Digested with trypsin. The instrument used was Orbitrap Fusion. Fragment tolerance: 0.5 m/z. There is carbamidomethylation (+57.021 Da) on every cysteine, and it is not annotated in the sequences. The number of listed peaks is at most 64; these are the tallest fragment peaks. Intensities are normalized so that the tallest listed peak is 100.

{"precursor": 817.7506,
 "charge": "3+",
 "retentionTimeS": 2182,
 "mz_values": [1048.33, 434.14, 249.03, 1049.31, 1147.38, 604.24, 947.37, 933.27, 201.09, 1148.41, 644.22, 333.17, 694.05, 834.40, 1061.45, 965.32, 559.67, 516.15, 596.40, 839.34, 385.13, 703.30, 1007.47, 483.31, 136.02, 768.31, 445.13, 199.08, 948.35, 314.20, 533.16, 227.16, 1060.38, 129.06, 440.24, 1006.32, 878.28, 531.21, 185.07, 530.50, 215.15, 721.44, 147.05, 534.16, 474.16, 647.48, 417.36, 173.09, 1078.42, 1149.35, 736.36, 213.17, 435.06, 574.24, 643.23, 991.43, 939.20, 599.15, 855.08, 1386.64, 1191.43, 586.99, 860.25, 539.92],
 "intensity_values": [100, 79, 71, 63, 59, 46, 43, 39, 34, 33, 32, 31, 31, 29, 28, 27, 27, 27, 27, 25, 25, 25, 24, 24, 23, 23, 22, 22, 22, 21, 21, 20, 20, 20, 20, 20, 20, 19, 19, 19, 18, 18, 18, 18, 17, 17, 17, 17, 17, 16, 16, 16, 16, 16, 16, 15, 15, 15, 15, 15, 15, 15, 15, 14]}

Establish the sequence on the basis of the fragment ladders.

Neutral mass 2450.230 Da (precursor m/z 817.7506, 3+).

Reading from the C-terminal end, the y series starts at water plus a proton (19.018):
y1 147.05: +128.03 = K/Q
y? 333.17: +186.12 = a gap that fits W, or A + D, or E + G, or S + V (order open)
y? 434.14: +100.97 = T
y? 533.16: +99.02 = V
y? 604.24: +71.08 = A
y? 703.30: +99.06 = V
y? 933.27: +229.97 = a gap that fits D + D, or E + T, or M + V (order open)
y? 1048.33: +115.06 = D
y? 1147.38: +99.05 = V
Subtracting the last y ion from MH+: 1303.86 = a gap, not read here

The b series goes from the N-terminus, and its starting value is a proton (1.007):
b2 201.09: +200.08 = a gap that fits A + E, or L/I + S, or T + V (order open)
b3 314.20: +113.11 = L/I
b4 385.13: +70.93 = A
b6 644.22: +259.09 = a gap that fits C(+57.02) + V, or K/Q + M (order open)
b8 878.28: +234.06 = a gap that fits A + Y, or F + S, or H + P, or M(+15.99) + S (order open)
b9 965.32: +87.04 = S
b10 1078.42: +113.10 = L/I
b11 1191.43: +113.01 = L/I

Joining the ladders at b 1191.43 and y 1147.38: 113.43 = L/I

Sequence with mass gaps: (200.08 Da)LA(259.09 Da)(234.06 Da)SLLLVD(229.97 Da)VAVT(186.12 Da)(K/Q). L = Leu or Ile.

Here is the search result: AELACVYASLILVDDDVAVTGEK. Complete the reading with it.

AE accounts for the 200.08 gap (calc. 200.080).
C[Carbamidomethyl]V accounts for the 259.09 gap (calc. 259.099).
YA accounts for the 234.06 gap (calc. 234.100).
DD accounts for the 229.97 gap (calc. 230.054).
GE accounts for the 186.12 gap (calc. 186.064).
Peptide mass: 2450.225 Da (calculated).

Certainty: near certain
Interpreted peaks:
y1+: 147.05
y3+: 333.17
y4+: 434.14
y5+: 533.16
y6+: 604.24
y7+: 703.30
y9+: 933.27
y10+: 1048.33
y11+: 1147.38
y11++: 574.24
b2+: 201.09
b3+: 314.20
b4+: 385.13
b6+: 644.22
b8+: 878.28
b9+: 965.32
b9++: 483.31
b10+: 1078.42
b11+: 1191.43
b11++: 596.40
y1-H2O+: 129.06
y5-NH3+: 516.15
b8-H2O+: 860.25
b9-H2O+: 947.37
a2+: 173.09
b10-H2O+ or b20++: 1060.38
Imm-Y: 136.02
y4+ iso1: 435.06
b9-H2O+ iso1: 948.35
y10+ iso1: 1049.31
y11+ iso1: 1148.41